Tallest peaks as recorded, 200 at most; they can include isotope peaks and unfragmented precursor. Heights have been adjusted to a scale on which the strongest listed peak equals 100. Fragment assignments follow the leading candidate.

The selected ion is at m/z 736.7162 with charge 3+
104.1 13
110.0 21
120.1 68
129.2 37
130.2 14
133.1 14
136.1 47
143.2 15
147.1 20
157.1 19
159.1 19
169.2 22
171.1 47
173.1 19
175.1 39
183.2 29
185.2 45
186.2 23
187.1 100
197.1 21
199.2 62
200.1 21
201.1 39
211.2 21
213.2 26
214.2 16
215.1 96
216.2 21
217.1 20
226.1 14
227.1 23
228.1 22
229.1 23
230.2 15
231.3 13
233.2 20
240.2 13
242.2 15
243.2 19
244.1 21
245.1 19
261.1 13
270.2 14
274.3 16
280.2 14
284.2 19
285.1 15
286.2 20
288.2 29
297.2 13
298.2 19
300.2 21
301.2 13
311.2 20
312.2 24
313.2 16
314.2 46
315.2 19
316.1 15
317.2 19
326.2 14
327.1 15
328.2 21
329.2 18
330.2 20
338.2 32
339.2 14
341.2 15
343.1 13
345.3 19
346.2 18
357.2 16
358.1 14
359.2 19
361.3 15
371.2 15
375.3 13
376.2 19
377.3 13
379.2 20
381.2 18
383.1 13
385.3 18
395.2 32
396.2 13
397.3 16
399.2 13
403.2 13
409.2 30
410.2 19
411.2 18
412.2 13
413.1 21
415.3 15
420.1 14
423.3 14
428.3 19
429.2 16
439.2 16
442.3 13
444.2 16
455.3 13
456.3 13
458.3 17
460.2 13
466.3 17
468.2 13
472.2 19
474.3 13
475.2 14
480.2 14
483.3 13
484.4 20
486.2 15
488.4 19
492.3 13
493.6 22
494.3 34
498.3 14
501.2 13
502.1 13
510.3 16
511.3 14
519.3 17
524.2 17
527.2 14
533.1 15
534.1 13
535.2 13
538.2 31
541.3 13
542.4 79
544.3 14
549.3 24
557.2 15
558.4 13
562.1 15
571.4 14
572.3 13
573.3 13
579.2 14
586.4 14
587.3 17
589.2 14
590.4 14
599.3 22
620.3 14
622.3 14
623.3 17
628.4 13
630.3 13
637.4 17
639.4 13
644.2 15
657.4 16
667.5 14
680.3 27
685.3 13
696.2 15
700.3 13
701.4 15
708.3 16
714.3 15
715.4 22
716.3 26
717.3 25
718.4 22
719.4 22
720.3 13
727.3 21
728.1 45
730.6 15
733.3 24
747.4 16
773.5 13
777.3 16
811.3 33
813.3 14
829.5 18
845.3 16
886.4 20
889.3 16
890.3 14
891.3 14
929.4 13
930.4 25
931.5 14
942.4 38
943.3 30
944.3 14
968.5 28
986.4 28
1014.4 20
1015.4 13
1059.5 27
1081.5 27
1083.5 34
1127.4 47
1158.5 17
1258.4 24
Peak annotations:
175.1: y_1
524.2: y_4
728.1: y_6
1014.4: y_10
1127.4: y_11
1081.5: b_9
886.4: y_8 or b_17^2
120.1: F immonium
136.1: Y immonium
1015.4: y_10 iso1
Possible sequences:
1. DDEERPLILIAGGTGFSYVR: 99%
Elemental formula: C98H154N26O32 | Calculated monoisotopic mass: 2207.1222 Da | Precursor error: +2.0 ppm | Order not shown by the fragments: D1-L9, A11-T14, G15-F16, S17-V19

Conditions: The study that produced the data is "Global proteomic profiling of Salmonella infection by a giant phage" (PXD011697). The sample was sourced from Salmonella phage SPN3US. Peptides were generated by digestion with trypsin. Measured on Orbitrap Fusion Lumos. Low-resolution MS/MS; allow 0.5 m/z on fragment masses.